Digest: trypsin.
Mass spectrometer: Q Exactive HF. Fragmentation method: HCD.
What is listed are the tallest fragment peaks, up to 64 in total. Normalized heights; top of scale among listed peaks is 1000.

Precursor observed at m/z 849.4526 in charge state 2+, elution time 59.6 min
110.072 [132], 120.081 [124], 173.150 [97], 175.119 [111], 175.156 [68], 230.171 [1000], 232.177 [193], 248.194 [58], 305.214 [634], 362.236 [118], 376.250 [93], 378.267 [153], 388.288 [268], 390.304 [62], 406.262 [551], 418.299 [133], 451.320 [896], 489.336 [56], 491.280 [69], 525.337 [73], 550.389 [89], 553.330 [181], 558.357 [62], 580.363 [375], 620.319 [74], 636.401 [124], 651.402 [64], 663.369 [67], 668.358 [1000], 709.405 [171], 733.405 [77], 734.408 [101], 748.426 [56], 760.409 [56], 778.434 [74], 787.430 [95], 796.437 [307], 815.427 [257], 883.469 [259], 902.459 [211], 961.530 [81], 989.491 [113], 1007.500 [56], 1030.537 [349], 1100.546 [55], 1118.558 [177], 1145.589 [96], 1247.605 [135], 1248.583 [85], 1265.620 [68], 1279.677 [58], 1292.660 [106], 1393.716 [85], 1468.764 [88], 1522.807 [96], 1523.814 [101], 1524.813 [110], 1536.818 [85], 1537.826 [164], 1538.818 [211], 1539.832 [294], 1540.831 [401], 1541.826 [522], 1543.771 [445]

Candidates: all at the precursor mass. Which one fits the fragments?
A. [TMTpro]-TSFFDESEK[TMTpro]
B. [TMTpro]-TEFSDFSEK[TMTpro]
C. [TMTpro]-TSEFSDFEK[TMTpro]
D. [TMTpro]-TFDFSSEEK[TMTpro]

D fits best. Compare the matched b and y ions: 6 for A, 3 for B, 3 for C and 12 for D.

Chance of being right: 99%
Fragment annotation: 120.08 = imm(F); 305.21 = whole tag; 378.27 = a1; 406.26 = b1; 451.32 = y1; 525.34 = a2; 553.33 = b2; 580.36 = y2; 668.36 = b3; 709.41 = y3; 778.43 = y4-18; 787.43 = a4; 796.44 = y4; 815.43 = b4; 883.47 = y5; 902.46 = b5; 989.49 = b6; 1030.54 = y6